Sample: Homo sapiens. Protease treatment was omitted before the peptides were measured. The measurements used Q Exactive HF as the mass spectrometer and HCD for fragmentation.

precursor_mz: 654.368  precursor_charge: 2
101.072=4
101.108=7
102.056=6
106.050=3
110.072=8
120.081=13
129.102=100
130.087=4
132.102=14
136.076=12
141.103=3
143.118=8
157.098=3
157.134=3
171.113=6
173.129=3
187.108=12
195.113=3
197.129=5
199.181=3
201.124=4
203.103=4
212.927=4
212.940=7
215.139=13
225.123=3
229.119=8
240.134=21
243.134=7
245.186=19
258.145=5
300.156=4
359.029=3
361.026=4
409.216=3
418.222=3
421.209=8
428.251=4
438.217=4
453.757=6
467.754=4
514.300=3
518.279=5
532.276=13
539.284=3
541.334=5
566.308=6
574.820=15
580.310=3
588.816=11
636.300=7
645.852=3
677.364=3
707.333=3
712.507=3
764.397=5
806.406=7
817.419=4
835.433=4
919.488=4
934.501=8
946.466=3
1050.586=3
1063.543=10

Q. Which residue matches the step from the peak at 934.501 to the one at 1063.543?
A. The residue mass of glutamate (E) is 129.043, which matches the gap of 129.042.

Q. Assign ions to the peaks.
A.
  132.102 y(1) +L
  245.186 y(2) +I
  1050.586 y(9)
  258.145 b(2) +KE
  421.209 b(3) +Y
  636.300 b(5) +SQ
  764.397 b(6) +K
  835.433 b(7) +A
  418.222 b(7)(2+)
  934.501 b(8) +V
  467.754 b(8)(2+)
  1063.543 b(9) +E
  532.276 b(9)(2+)
  588.816 b(10)(2+) +I
  240.134 b(2)-H2O
  817.419 b(7)-H2O
  409.216 b(7)-H2O(2+)
  580.310 b(10)-NH3(2+)
  101.108 a(1)
  645.852 parent-NH3(2+)
  300.156 int(AVE)
  428.251 int(KAVE)
  101.072 imm. Q
  102.056 imm. E
  136.076 imm. Y

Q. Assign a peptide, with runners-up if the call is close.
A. KEYSQKAVEIL (0.99)